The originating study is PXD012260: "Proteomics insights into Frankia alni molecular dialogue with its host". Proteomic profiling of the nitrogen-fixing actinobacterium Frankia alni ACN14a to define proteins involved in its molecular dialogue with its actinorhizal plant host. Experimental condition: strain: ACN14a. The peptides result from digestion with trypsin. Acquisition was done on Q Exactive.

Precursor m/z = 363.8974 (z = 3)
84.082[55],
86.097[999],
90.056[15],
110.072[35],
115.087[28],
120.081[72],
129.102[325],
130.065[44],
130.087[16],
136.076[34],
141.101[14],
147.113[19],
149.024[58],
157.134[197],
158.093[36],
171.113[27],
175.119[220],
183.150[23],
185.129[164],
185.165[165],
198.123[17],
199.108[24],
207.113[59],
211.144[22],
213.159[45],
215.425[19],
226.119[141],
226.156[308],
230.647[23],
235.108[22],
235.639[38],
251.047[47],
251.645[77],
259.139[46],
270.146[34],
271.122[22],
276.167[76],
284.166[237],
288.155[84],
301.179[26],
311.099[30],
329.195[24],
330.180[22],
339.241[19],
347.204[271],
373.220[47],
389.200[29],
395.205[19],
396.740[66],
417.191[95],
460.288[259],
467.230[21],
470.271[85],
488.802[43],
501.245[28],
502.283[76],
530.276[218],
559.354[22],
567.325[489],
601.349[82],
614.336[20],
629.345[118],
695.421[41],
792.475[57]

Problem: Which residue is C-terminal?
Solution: The residue is arginine (R).

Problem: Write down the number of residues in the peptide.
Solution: The peptide has 10 residues.

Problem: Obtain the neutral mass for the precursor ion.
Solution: Evaluating 3 × (m/z − 1.00728) gives 1088.670 Da.

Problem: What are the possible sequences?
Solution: IALPKPPPTR
P(correct): 0.99
Alternatives: none found

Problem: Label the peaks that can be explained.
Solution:
86.097,imm L/I
567.325,y5+
226.156,PK internal
284.166,y5++
175.119,y1+
157.134,a2+
185.129,b2+
470.271,y4+
276.167,y2+
396.740,y7++
792.475,y7+
84.082,imm K-NH3
373.220,y3+
259.139,y2-NH3+
488.802,y9++
695.421,y6+
235.639,y4++
158.093,y1-NH3+
171.113,PT-CO internal
199.108,PT internal
183.150,LP-CO internal
211.144,LP internal
339.241,LPK internal
Likely co-fragmented peptide: MRELVLATR [z=3] - y3+ 347.204, b3+ 417.191, y4+ 460.288, b4+ 530.276, y5+ 559.354, b5+ 629.345